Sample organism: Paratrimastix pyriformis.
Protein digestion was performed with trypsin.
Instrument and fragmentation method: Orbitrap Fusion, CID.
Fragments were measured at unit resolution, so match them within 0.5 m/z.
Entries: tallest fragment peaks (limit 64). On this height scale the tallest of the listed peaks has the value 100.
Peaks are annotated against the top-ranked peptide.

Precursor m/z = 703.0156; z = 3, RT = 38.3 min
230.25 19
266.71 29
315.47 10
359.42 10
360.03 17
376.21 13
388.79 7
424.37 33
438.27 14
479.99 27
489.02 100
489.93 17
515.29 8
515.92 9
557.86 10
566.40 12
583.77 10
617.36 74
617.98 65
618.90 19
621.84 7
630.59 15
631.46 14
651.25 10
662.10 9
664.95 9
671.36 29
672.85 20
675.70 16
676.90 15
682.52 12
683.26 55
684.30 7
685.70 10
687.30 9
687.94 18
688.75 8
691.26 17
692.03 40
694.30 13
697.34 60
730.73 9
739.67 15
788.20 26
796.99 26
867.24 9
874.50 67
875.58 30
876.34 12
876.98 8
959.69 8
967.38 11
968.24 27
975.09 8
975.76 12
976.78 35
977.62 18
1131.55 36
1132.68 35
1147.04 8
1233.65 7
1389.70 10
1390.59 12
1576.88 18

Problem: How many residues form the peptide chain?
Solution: Residues: 14.

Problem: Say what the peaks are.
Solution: 376.21 (y1), 266.71 (y2++), 360.03 (y4++), 424.37 (y5++), 976.78 (y6), 489.02 (y6++), 1233.65 (y9), 617.36 (y9++), 739.67 (y11++), 796.99 (y12++), 583.77 (y13+++), 515.29 (b2), 874.50 (b5), 1131.55 (b8), 566.40 (b8++), 1389.70 (b10), 959.69 (y6-NH3), 621.84 (b9-H2O++), 788.20 (b12++ or y12-H2O++), 697.34 (parent-H2O+++), 875.58 (b5 iso1), 977.62 (y6 iso1)

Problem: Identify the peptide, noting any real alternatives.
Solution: (+229.16)-ERDEDAADEEADRK(+229.16)
ID confidence: 0.99

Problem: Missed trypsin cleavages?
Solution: 2, namely after R2 and R13.

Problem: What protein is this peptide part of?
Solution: RRP15-like protein (PAPYR_3575, A0ABQ8UQ78), residues 168 to 181.